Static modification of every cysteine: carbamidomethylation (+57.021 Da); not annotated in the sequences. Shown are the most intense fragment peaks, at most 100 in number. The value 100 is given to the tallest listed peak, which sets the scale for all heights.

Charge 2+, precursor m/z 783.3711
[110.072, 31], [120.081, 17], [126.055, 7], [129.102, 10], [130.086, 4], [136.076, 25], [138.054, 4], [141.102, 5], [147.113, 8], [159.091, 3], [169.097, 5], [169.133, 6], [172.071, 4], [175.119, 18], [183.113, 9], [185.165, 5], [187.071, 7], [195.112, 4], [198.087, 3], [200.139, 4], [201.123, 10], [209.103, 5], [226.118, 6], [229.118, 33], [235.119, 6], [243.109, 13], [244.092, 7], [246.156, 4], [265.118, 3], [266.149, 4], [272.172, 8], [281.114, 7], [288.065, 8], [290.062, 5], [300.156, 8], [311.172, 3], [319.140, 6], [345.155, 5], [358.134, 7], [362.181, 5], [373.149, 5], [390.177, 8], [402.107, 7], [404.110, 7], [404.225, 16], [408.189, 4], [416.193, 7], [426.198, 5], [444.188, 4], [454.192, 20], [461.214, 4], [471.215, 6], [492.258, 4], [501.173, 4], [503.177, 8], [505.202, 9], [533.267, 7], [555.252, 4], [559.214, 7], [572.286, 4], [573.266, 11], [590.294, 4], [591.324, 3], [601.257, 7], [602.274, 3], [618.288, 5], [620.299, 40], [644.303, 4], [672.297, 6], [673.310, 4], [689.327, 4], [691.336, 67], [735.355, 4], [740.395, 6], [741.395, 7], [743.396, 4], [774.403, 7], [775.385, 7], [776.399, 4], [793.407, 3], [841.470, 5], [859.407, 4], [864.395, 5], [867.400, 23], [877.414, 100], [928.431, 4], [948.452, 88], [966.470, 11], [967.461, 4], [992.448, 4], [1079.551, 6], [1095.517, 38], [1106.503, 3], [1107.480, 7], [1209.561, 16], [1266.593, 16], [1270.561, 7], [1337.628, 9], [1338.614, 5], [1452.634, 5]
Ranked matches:
* LDAGNFAWASEGTAR [99%]
Molecular formula: C68H100N20O23
Monoisotopic mass: 1564.7270 Da
Precursor error: +0.4 ppm
Bonds covered: 12 of 14
Protein match: 40S ribosomal protein S8 (AaeL_AAEL008103, Q0IER4)
Residues: 60-74
Peak identities: y1 at 175.119, y2 at 246.156, y4 at 404.225, y5 at 533.267, y6 at 620.299, y7 at 691.336, y8 at 877.414, y9 at 948.452, y10 at 1095.517, y11 at 1209.561, y12 at 1266.593, y13 at 1337.628, b2 at 229.118, b3 at 300.156, b5 at 471.215, b6 at 618.288, b7 at 689.327, y8-H2O at 859.407, b5-NH3 at 454.192, b6-NH3 at 601.257, b7-NH3 at 672.297, b9-H2O at 928.431, a2 at 201.123, a6 at 590.294, int. GN at 172.071, int. DA at 187.071, int. AGN at 243.109, int. DAG at 244.092, int. GNF at 319.140, int. WAS at 345.155, int. DAGN at 358.134, int. AGNF at 390.177, int. AWAS at 416.193, Imm-F at 120.081, Imm-W at 159.091

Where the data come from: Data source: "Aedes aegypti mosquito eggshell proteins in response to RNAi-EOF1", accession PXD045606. The sample under study is from Aedes aegypti aegypti. Conditions of this sample: material: eggshell from mature ovarian follicles; extract: 6 M guanidine hydrochloride extraction, gel band; time: 4 days after blood meal. Protein cleavage by trypsin. Instrument of acquisition: Q Exactive Plus.